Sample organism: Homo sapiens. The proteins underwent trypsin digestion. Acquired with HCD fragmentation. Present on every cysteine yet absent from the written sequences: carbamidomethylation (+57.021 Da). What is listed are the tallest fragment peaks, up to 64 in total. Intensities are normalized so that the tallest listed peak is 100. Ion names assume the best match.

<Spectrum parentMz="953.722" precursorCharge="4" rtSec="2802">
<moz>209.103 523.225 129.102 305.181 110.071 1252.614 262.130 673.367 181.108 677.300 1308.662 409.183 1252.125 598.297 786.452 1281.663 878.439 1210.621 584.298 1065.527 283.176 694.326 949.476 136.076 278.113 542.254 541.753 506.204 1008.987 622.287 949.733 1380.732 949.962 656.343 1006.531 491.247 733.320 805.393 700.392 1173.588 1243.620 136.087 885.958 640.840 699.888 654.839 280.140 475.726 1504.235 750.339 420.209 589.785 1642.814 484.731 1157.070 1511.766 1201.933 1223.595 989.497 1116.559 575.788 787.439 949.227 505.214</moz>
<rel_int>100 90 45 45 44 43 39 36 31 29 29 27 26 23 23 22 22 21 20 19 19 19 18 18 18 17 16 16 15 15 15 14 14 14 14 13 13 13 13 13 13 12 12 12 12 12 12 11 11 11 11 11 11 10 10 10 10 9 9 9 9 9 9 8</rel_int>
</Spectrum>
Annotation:
mz,ion
305.181,y3 +TGK
420.209,y4 +D
491.247,y5 +A
622.287,y6 +M
750.339,y7 +Q
878.439,y8 +K
1006.531,y9 +K
1210.621,y11 +GF
1281.663,y12 +A
1380.732,y13 +V
1511.766,y14 +M
1642.814,y15 +M
885.958,y16^2 +K
1008.987,y18^2 +MD
1065.527,y19^2 +I
1223.595,y22^2 +TNT
1252.125,y23^2 +G
209.103,b2 +HA
280.140,b3 +A
409.183,b4 +E
523.225,b5 +N
677.300,b7 +PG
805.393,b8 +K
484.731,b9^2 +Y
541.753,b10^2 +N
598.297,b11^2 +I
1308.662,b12 +L
654.839,b12^2
129.102,y1-18
733.320,y7-17
989.497,y9-17
262.130,b3-18
505.214,b5-18
506.204,b5-17
475.726,b9-18^2
589.785,b11-17^2
181.108,a2
949.227,precursor-17^4
278.113,internal YN
283.176,internal PGK
673.367,internal PGKYNI
110.071,H immonium
136.076,Y immonium
542.254,b10^2 13C
949.476,precursor-17^4 13C
949.733,precursor-17^4 13C2
Likeliest peptide: HAAENPGKYNILGTNTIMDKMMVAGFKKQMADTGK via the M+1 peak - 0.50; else HAAENPGKYNILGTN(deam)TIMDKMMVAGFKKQMADTGK - 0.40
Protein's organism: Homo sapiens